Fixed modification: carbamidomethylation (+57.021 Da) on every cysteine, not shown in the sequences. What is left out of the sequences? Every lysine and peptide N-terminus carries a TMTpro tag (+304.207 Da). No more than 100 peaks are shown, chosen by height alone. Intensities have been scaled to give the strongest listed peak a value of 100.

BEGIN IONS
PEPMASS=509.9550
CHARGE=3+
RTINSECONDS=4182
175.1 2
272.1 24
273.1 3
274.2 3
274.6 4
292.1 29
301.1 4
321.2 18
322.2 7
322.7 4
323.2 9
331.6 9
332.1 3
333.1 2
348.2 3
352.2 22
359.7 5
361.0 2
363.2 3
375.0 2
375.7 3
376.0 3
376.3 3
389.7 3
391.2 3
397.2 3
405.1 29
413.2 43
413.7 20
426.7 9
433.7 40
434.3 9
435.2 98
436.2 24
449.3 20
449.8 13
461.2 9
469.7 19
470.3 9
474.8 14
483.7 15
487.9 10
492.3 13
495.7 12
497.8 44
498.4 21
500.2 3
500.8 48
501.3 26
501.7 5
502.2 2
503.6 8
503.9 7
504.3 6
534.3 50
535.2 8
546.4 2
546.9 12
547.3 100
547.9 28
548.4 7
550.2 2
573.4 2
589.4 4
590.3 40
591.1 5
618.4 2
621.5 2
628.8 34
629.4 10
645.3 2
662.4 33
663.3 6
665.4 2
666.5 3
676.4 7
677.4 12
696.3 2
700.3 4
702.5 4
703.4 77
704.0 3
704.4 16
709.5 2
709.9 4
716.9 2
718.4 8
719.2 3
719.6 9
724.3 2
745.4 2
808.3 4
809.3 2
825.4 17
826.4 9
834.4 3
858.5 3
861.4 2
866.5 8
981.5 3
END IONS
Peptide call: DAVIYQVYPR [0.99]
PTMs: only the fixed ones; Theoretical neutral mass: 1526.8418 Da; Precursor mass error: +0.9 ppm; Explained intensity: 53%; Cleavages seen: 7 of 9; Residues the ladder does not order: D1-V3
Fragment annotation:
175.1	y1
272.1	y2
331.6	y5^2
413.2	y6^2
433.7	b5^2
435.2	y3
436.2	y3+i
469.7	y7^2
497.8	b6^2
534.3	y4
535.2	y4+i
547.3	b7^2
590.3	b3
591.1	b3+i
628.8	b8^2
662.4	y5
663.3	y5+i
677.4	b9^2
703.4	b4
825.4	y6
826.4	y6+i
866.5	b5

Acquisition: Species sampled: Streptomyces formicae. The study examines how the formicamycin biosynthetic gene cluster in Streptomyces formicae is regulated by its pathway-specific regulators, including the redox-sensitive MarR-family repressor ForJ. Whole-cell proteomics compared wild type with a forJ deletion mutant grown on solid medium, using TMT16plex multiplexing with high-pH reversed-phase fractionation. Sample conditions: material: whole-cell biomass; medium: SFM agar; time: 5 days growth. Protein cleavage by trypsin. Recorded with CID fragmentation (instrument: Orbitrap Eclipse). Fragment tolerance: 0.5 m/z.